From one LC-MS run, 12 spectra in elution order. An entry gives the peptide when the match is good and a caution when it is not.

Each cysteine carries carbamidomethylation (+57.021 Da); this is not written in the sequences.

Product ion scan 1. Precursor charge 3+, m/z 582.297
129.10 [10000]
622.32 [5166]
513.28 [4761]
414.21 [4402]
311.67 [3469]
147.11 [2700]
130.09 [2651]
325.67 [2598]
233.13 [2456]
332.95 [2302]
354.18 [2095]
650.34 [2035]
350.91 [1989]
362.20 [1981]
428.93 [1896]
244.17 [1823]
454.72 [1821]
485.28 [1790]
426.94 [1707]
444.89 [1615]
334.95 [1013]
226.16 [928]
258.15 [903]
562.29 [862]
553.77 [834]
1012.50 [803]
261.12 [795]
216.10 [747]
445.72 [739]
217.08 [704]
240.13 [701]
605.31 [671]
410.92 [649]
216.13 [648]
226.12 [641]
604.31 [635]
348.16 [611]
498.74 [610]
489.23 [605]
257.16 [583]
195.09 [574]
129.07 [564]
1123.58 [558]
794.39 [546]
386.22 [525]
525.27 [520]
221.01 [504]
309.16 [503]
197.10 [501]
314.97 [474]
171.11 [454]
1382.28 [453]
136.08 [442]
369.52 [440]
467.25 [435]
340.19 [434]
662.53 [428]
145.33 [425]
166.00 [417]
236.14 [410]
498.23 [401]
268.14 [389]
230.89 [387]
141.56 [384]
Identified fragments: 129.10 y1-H2O | 130.09 y1-NH3 | 136.08 immonium Y | 147.11 y1 | 195.09 internal-HG | 197.10 b2-NH3 | 216.10 internal-SQ | 216.13 internal-SK | 226.16 internal-KP | 233.13 internal-PY-CO | 257.16 y2-H2O | 258.15 y2-NH3 | 261.12 internal-PY | 268.14 b3-NH3 | 325.67 b6²⁺ | 348.16 internal-PYS | 354.18 b7²⁺ | 362.20 y3 | 386.22 a4 | 414.21 b4 | 445.72 b9-H2O²⁺ | 454.72 b9²⁺ | 467.25 y8-H2O²⁺ | 485.28 a5 | 489.23 b10-H2O²⁺ | 498.23 b10²⁺ | 513.28 b5 | 525.27 y4 | 553.77 b11-NH3²⁺ | 562.29 b11²⁺ | 604.31 y5-H2O | 622.32 y5 | 650.34 b6 | 794.39 b8
Candidate peptides:
1) GRAEVHGSNSKPYSQK: 99%
Modifications: none | Molecular formula: C73H117N25O25 | Theoretical neutral mass: 1743.8652 Da

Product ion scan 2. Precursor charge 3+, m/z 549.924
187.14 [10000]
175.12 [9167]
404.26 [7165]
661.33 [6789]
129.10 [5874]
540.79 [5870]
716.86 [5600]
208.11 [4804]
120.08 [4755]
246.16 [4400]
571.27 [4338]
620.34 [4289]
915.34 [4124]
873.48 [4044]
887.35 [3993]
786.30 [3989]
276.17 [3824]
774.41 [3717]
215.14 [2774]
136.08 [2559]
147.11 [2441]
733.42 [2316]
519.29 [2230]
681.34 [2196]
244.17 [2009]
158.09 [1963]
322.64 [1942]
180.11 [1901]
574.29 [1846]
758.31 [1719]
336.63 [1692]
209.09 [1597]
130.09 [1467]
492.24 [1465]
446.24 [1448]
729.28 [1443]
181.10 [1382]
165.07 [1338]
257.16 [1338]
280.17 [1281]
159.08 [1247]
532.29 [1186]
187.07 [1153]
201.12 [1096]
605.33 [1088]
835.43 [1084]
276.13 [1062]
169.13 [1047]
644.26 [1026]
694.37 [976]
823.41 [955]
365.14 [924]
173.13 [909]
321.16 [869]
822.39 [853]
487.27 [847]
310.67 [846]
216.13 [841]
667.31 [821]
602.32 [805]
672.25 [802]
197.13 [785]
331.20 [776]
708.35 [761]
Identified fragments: none made
Candidate peptides: no confident match
Some peaks fit a peptide that may have been co-isolated: QPVLSQAEAR/2 at m/z 549.80, with 175.12 y1 | 246.16 y2 | 446.24 y4 | 574.29 y5 | 661.33 y6 | 774.41 y7 | 873.48 y8

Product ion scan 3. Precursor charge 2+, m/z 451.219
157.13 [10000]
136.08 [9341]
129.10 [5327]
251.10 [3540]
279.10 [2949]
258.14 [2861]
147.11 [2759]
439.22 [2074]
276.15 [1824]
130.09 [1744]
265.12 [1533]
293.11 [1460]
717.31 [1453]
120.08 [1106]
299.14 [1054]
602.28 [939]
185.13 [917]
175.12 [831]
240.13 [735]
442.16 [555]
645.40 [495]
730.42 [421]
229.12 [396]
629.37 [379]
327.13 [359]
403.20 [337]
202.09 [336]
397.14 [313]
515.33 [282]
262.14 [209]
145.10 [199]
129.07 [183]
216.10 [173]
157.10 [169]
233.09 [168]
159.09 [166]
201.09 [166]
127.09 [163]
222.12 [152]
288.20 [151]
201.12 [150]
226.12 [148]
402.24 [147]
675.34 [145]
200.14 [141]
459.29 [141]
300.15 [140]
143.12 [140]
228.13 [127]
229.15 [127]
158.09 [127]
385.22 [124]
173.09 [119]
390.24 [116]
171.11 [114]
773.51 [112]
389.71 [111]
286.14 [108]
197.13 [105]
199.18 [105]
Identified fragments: 129.10 y1-H2O | 130.09 y1-NH3 | 136.08 immonium Y | 147.11 y1 | 157.13 a2 | 185.13 b2 | 201.12 internal-ID-CO | 229.12 internal-ID | 251.10 internal-DY-CO | 258.14 y2-H2O | 265.12 internal-YE-CO | 276.15 y2 | 279.10 internal-DY | 293.11 internal-YE | 299.14 internal-YY-CO | 300.15 b3 | 327.13 internal-YY | 439.22 y3 | 442.16 internal-DYY | 602.28 y4 | 717.31 y5
Candidate peptides:
1) AIDYYEK: 99%
Modifications: none | Molecular formula: C42H60N8O14 | Theoretical neutral mass: 900.4229 Da

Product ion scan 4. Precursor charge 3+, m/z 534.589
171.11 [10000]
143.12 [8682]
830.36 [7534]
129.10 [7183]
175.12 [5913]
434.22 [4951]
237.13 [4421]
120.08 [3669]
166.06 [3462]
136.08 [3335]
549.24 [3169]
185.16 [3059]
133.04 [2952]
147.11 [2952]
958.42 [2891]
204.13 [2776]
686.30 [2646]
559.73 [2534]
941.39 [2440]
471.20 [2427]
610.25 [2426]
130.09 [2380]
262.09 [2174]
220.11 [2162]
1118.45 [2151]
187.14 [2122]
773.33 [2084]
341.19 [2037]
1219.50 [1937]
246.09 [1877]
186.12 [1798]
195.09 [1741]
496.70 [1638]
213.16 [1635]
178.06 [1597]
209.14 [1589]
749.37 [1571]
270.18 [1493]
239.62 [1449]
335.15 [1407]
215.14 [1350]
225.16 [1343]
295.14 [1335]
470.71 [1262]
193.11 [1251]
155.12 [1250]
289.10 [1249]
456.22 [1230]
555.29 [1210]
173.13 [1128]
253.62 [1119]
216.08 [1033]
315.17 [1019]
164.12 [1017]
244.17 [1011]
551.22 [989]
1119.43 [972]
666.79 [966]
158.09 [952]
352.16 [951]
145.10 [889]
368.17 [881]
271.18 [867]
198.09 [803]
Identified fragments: 133.04 immonium C(cam) | 143.12 a2 | 158.09 y1-NH3 | 171.11 b2 | 175.12 y1 | 185.16 internal-VL-CO | 187.14 internal-LT-CO | 213.16 internal-VL | 215.14 internal-LT | 262.09 internal-TC | 270.18 b3 | 289.10 internal-CQ | 335.15 y2 | 352.16 internal-HDV | 434.22 y3 | 470.71 y8-H2O²⁺ | 471.20 y8-NH3²⁺ | 549.24 y4 | 551.22 y9-NH3²⁺ | 559.73 y9²⁺ | 610.25 y10²⁺ | 666.79 y11²⁺ | 686.30 y5 | 773.33 y6 | 830.36 y7 | 941.39 y8-NH3 | 958.42 y8 | 1118.45 y9 | 1219.50 y10
Candidate peptides:
1) VAVLTCQGSHDVCR: 99%
Modifications: only the fixed ones | Molecular formula: C64H108N22O22S2 | Theoretical neutral mass: 1600.7450 Da

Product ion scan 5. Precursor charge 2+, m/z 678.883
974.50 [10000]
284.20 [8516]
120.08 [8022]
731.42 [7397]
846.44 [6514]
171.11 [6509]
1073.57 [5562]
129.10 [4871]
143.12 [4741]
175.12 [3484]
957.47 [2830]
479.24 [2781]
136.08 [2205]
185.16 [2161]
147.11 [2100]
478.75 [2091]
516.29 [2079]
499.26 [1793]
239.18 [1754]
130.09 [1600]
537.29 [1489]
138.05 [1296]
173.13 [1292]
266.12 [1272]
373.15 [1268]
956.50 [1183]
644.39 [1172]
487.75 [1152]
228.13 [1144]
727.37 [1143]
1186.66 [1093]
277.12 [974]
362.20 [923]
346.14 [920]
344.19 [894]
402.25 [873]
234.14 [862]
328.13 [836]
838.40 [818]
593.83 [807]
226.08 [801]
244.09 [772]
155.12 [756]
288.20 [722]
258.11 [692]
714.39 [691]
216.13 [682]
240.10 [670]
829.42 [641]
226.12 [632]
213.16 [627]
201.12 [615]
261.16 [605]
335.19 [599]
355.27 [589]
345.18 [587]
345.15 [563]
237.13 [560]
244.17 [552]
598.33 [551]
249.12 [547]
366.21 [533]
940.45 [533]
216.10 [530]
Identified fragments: 143.12 a2 | 171.11 b2 | 175.12 y1 | 185.16 internal-LV-CO | 213.16 internal-LV | 216.10 internal-QD-CO | 216.13 internal-SK | 228.13 internal-VQ | 244.09 internal-QD | 284.20 b3 | 288.20 y2 | 366.21 y6²⁺ | 402.25 y3 | 478.75 y8-H2O²⁺ | 479.24 y8-NH3²⁺ | 487.75 y8²⁺ | 499.26 y4-NH3 | 516.29 y4 | 537.29 y9²⁺ | 593.83 y10²⁺ | 644.39 y5 | 714.39 y6-NH3 | 731.42 y6 | 829.42 y7-NH3 | 846.44 y7 | 956.50 y8-H2O | 957.47 y8-NH3 | 974.50 y8 | 1073.57 y9 | 1186.66 y10
Candidate peptides:
1) GLLVQDSKNNIR: 99%
Modifications: none | Molecular formula: C57H101N19O19 | Theoretical neutral mass: 1355.7521 Da

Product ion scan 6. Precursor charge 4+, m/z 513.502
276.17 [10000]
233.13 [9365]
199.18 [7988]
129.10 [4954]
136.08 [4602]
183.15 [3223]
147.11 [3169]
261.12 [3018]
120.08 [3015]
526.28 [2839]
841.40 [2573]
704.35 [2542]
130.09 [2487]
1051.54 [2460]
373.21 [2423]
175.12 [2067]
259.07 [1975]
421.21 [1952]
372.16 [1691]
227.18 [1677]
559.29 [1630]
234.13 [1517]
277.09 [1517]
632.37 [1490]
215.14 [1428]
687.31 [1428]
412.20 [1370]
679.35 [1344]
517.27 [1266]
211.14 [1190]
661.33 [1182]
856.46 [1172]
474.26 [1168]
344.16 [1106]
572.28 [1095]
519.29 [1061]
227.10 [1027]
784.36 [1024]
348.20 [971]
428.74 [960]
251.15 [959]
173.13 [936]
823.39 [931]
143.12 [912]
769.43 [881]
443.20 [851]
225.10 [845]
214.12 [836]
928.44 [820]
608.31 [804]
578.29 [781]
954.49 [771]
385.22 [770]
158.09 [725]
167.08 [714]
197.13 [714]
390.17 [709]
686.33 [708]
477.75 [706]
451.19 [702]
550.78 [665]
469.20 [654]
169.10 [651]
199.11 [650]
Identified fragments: 120.08 immonium F | 158.09 y1-NH3 | 175.12 y1 | 259.07 b2-H2O | 276.17 y2 | 277.09 b2 | 372.16 b3-H2O | 385.22 y6²⁺ | 390.17 b3 | 428.74 y7²⁺ | 443.20 b4-H2O | 519.29 y4 | 550.78 y9-NH3²⁺ | 559.29 y9²⁺ | 632.37 y5 | 679.35 y12-NH3²⁺ | 769.43 y6 | 856.46 y7
Candidate peptides:
1) EM(+15.99)IATDSAVNFSHIKDTR: 99%
Modifications: oxidation on M2 | Molecular formula: C86H139N25O31S | Theoretical neutral mass: 2049.9790 Da

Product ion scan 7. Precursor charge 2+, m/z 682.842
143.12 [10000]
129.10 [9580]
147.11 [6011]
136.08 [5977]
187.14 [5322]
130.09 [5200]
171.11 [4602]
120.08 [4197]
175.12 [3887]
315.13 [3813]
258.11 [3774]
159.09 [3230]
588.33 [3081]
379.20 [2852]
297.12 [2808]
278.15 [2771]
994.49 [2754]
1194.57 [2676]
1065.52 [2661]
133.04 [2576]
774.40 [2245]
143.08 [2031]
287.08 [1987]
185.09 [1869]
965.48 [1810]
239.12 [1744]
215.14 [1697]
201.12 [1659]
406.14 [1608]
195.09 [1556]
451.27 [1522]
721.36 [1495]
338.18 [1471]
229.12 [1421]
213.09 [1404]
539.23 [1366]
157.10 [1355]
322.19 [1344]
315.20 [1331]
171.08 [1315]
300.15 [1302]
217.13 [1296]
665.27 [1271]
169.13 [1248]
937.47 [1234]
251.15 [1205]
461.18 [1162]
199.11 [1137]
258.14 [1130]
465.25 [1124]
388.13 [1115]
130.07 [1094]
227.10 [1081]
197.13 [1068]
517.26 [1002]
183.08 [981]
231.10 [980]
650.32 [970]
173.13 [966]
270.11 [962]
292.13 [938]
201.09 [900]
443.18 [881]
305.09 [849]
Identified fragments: 136.08 immonium Y | 143.12 a2 | 159.09 immonium W | 171.11 b2 | 175.12 y1 | 258.11 internal-EAG | 292.13 internal-AGY | 300.15 b3 | 338.18 y2 | 451.27 y3 | 588.33 y4 | 774.40 y5 | 937.47 y6 | 994.49 y7 | 1065.52 y8 | 1194.57 y9
Candidate peptides:
1) AVEAGYWHLYR: 99%
Modifications: none | Molecular formula: C65H89N17O16 | Theoretical neutral mass: 1363.6673 Da

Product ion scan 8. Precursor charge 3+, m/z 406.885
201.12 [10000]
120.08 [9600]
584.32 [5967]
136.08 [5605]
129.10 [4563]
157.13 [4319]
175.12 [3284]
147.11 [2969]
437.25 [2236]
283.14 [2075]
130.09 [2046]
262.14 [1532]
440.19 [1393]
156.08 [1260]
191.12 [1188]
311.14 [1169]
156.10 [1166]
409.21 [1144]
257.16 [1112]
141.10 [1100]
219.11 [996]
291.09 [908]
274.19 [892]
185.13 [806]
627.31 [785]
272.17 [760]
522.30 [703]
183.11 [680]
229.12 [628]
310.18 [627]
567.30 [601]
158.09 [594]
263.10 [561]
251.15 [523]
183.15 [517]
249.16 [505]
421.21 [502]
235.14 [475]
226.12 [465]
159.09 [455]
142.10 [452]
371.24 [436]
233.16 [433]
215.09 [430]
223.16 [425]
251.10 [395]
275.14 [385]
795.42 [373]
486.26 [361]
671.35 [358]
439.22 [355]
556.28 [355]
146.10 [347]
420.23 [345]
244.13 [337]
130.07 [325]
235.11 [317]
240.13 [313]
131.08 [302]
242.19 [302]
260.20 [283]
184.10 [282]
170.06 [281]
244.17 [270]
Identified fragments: 120.08 immonium F | 129.10 y1-H2O | 130.09 y1-NH3 | 136.08 immonium Y | 147.11 y1 | 249.16 a2 | 310.18 y2 | 421.21 y3-H2O | 439.22 y3 | 486.26 internal-DLKE | 795.42 y6
Candidate peptides:
1) IYFDLKEYK: 65%

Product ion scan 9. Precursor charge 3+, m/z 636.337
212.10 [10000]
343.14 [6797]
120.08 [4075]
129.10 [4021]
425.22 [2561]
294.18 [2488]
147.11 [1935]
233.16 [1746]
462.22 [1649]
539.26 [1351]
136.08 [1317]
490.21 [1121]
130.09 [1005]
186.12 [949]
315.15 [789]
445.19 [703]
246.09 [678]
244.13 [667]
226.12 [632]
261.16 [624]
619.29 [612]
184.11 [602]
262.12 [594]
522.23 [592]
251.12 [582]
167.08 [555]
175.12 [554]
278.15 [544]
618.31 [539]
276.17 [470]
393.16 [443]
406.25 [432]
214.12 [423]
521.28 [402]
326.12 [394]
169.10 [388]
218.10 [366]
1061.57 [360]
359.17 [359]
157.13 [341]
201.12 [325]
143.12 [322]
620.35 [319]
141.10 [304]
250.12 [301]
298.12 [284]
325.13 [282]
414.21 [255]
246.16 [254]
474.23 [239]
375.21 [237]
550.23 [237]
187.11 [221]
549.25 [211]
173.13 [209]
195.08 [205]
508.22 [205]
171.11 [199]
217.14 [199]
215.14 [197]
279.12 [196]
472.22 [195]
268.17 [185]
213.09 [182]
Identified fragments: 120.08 immonium F | 129.10 y1-H2O | 130.09 y1-NH3 | 147.11 y1 | 233.16 a2 | 261.16 b2 | 278.15 y2 | 375.21 b3 | 406.25 y3 | 521.28 y4 | 620.35 y5 | 1061.57 y9
Candidate peptides:
1) IFNVEDKAQEIVDKMK: 99%
Modifications: none | Molecular formula: C84H139N21O27S | Theoretical neutral mass: 1905.9870 Da

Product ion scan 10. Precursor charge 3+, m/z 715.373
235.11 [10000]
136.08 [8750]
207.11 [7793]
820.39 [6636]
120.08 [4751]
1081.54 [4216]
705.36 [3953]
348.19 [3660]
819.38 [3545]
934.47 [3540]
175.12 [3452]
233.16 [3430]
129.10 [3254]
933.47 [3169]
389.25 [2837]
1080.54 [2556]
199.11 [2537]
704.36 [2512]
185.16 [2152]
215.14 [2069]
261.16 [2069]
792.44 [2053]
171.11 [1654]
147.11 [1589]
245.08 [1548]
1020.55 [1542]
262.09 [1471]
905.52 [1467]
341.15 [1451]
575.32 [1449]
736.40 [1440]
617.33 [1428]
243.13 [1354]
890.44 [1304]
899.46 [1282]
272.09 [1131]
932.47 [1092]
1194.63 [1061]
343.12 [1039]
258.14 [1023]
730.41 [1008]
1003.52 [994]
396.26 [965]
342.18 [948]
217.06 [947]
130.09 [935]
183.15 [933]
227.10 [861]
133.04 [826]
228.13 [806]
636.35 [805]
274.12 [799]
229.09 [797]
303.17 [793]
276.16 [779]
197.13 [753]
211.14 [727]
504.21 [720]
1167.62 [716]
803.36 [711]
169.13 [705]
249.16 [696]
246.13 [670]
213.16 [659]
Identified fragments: 129.10 y1-H2O | 130.09 y1-NH3 | 133.04 immonium C(cam) | 136.08 immonium Y | 147.11 y1 | 258.14 y2-H2O | 276.16 y2 | 303.17 b6-NH3²⁺ | 396.26 b4 | 617.33 y5 | 730.41 y6 | 736.40 b7 | 890.44 y7 | 899.46 b8 | 1003.52 y8
Candidate peptides:
1) KAPVPENYLELCINNIEK: 99%
Modifications: only the fixed ones | Molecular formula: C95H154N24O30S | Theoretical neutral mass: 2143.0983 Da
Probable co-eluting peptide: AYIFIDEADITR/2 at m/z 713.86, with 175.12 y1 | 235.11 b2 | 348.19 b3 | 389.25 y3 | 575.32 y5 | 704.36 y6 | 819.38 y7 | 932.47 y8

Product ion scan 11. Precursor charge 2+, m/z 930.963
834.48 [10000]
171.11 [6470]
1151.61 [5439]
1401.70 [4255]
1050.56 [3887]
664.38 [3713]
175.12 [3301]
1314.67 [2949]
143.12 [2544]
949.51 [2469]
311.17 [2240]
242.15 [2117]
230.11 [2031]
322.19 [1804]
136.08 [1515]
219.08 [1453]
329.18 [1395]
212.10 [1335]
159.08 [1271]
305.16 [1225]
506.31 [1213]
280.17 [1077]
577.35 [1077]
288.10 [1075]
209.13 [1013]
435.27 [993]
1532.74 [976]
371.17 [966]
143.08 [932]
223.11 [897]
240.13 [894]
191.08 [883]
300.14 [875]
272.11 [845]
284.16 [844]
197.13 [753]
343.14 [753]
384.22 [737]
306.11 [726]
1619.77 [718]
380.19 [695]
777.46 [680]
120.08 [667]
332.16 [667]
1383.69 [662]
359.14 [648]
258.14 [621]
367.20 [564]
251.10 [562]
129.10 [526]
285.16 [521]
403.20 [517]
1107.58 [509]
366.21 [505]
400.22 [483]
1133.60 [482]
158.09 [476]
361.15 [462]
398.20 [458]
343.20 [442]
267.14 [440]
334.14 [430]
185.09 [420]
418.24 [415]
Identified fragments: 120.08 immonium F | 136.08 immonium Y | 143.08 internal-AA | 143.12 a2 | 158.09 y1-NH3 | 159.08 internal-AS | 171.11 b2 | 175.12 y1 | 191.08 internal-SM-CO | 212.10 internal-AAS-H2O | 219.08 internal-SM | 223.11 internal-SY-CO | 230.11 internal-AAS | 240.13 internal-GIS-H2O | 242.15 b3 | 251.10 internal-SY | 258.14 internal-GIS | 288.10 internal-SMS-H2O | 305.16 y2-NH3 | 306.11 internal-SMS | 311.17 b4-H2O | 322.19 y2 | 329.18 b4 | 343.20 internal-ISAA | 361.15 internal-AASM | 418.24 y3-NH3 | 435.27 y3 | 506.31 y4 | 577.35 y5 | 664.38 y6 | 777.46 y7 | 834.48 y8 | 949.51 y9 | 1050.56 y10 | 1133.60 y11-H2O | 1151.61 y11 | 1314.67 y12 | 1383.69 y13-H2O | 1401.70 y13 | 1532.74 y14 | 1619.77 y15
Candidate peptides:
1) VAASMSYTTDGISAAIFR: 99%
Modifications: none | Molecular formula: C81H129N21O27S | Theoretical neutral mass: 1859.9087 Da

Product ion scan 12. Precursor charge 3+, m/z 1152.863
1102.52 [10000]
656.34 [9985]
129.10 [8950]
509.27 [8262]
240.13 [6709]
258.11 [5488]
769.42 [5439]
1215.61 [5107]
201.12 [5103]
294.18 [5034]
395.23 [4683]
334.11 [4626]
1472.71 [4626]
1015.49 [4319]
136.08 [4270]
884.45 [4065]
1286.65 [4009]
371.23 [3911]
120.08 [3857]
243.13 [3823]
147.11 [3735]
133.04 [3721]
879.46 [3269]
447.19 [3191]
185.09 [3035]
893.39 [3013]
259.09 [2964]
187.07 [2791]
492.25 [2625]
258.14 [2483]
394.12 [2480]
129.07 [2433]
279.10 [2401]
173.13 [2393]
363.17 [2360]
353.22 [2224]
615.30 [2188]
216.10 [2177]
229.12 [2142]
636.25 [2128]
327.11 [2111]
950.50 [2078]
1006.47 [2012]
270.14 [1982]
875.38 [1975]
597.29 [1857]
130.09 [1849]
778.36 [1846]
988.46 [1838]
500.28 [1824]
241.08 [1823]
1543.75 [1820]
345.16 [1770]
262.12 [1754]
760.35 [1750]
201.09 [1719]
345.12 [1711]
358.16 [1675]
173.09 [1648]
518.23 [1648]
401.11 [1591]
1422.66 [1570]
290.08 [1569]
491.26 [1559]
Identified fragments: 120.08 immonium F | 129.07 internal-AG | 129.10 y1-H2O | 130.09 y1-NH3 | 133.04 immonium C(cam) | 136.08 immonium Y | 147.11 y1 | 173.09 internal-TA | 173.13 internal-LS-CO | 187.07 internal-GE | 201.09 internal-EA | 201.12 internal-LS | 216.10 internal-NT | 229.12 internal-DL | 240.13 b2-H2O | 241.08 internal-EE-H2O | 243.13 internal-IE | 258.11 internal-AGE | 258.14 b2 | 259.09 internal-EE | 262.12 internal-FN | 279.10 internal-DY | 290.08 internal-EC | 294.18 y2 | 334.11 internal-SMD | 345.16 internal-FNT-H2O | 353.22 b3-H2O | 358.16 internal-IED | 363.17 internal-FNT | 371.23 b3 | 394.12 internal-DYD | 395.23 y3 | 447.19 internal-LSMD | 491.26 y4-H2O | 492.25 y4-NH3 | 509.27 y4 | 597.29 b5-H2O | 615.30 b5 | 656.34 y5 | 760.35 b6-H2O | 769.42 y6 | 778.36 b6 | 875.38 b7-H2O | 884.45 y7 | 893.39 b7 | 988.46 b8-H2O | 1006.47 b8 | 1015.49 y8 | 1102.52 y9 | 1215.61 y10 | 1286.65 y11 | 1422.66 b12 | 1472.71 y13 | 1543.75 y14
Candidate peptides:
1) EKIEDYDLSSLEECTTAGEALSMDIFNTFK: 99%
Modifications: only the fixed ones | Molecular formula: C149H230N34O56S2 | Theoretical neutral mass: 3455.5636 Da

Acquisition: The sample derives from Treponema denticola ATCC 35405. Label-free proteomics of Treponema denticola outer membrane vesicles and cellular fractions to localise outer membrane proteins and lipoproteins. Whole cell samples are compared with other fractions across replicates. Conditions of this sample: strain: ATCC 35405. Digestion of the proteins employed trypsin. Tandem mass spectra were obtained on Q Exactive.